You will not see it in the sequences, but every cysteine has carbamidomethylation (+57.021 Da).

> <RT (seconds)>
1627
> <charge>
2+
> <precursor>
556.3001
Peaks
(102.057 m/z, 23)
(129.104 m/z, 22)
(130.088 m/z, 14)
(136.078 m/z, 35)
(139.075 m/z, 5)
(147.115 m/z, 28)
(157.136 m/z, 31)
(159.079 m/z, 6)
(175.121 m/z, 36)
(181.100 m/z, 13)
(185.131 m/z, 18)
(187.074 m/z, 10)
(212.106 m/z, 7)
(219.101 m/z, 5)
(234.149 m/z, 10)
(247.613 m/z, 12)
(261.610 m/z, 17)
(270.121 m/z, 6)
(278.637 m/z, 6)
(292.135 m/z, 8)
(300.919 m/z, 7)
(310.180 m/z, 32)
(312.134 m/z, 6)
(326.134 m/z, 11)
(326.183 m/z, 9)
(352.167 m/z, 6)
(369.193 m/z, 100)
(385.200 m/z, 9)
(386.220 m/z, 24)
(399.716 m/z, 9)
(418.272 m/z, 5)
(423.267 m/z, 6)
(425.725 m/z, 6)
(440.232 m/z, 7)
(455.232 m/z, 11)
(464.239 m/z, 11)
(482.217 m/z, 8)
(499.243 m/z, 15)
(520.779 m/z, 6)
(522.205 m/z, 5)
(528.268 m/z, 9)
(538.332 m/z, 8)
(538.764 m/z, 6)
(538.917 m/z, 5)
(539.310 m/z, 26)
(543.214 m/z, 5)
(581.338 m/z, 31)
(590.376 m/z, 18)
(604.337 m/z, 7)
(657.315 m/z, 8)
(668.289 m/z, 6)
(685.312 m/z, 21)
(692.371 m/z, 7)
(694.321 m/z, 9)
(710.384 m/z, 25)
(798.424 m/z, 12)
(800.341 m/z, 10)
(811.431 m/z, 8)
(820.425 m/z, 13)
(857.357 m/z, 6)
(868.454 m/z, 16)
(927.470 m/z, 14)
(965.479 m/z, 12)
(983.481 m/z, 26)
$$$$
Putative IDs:
- ALEGHADLASK	99%
Monoisotopic mass: 1110.5669 Da
Precursor error: +16.8 ppm
Explained intensity: 27%
Fragment assignments:
immonium E	102.057
y1-H2O+	129.104
y1-NH3+	130.088
y1+	147.115
a2+	157.136
b2+	185.131
y2+	234.149
y8++	399.716
y4+	418.272
y9-H2O++	455.232
y9++	464.239
y10++	520.779
y6+	604.337
b7+	694.321
y8+	798.424
y9+	927.470
b10+	965.479

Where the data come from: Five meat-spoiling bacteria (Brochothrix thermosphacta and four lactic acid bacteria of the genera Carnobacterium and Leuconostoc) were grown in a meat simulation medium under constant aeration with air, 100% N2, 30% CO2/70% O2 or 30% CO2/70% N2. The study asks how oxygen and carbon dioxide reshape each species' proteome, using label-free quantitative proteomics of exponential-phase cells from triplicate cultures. Conditions of this sample: material: bacterial cells; medium: meat simulation medium; time: exponential growth phase. Cleaved with trypsin. Note that the data were acquired on Q Exactive HF-X with HCD fragmentation.